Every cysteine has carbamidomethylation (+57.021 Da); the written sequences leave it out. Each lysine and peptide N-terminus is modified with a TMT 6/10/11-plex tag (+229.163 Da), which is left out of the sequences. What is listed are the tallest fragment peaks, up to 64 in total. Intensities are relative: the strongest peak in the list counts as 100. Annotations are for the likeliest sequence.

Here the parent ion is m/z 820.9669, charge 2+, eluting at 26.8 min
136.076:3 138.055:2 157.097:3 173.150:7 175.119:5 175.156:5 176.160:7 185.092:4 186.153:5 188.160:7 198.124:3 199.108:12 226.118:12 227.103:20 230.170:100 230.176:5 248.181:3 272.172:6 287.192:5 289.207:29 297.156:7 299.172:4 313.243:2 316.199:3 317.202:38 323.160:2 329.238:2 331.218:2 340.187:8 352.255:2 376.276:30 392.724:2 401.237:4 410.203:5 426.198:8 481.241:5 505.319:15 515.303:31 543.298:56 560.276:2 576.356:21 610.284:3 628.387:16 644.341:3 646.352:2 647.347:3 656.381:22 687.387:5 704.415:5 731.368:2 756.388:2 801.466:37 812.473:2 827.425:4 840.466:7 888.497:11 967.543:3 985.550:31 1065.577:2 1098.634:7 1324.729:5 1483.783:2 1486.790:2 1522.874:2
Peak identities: 376.276 is y1; 505.319 is y2; 576.356 is y3; 704.415 is y4; 801.466 is y5; 401.237 is y5(2+); 888.497 is y6; 985.550 is y7; 1098.634 is y8; 1324.729 is y10; 317.202 is b1; 543.298 is b3; 656.381 is b4; 840.466 is b6; 1065.577 is b8; 687.387 is y4-NH3; 392.724 is y5-NH3(2+); 967.543 is y7-H2O; 289.207 is a1; 515.303 is a3; 628.387 is a4; 812.473 is a6; 157.097 is internal-PS-CO; 185.092 is internal-PS; 198.124 is internal-PQ-CO; 199.108 is internal-PE-CO; 226.118 is internal-PQ; 227.103 is internal-PE; 297.156 is internal-PQA; 340.187 is internal-PEL; 410.203 is internal-PSPQ; 426.198 is internal-PQAE; 481.241 is internal-PSPQA; 610.284 is internal-PSPQAE; 230.170 is cleaved tag
Match: SPELPSPQAEK
Certainty: 0.99
Could also be: none found
Modifications: only the fixed ones

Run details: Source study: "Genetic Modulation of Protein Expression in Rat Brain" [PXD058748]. In terms of species, the sample is from Rattus norvegicus. The sample: material: whole brain. Enzymatic digestion was performed using trypsin. MS/MS on Orbitrap Fusion, fragmentation by HCD.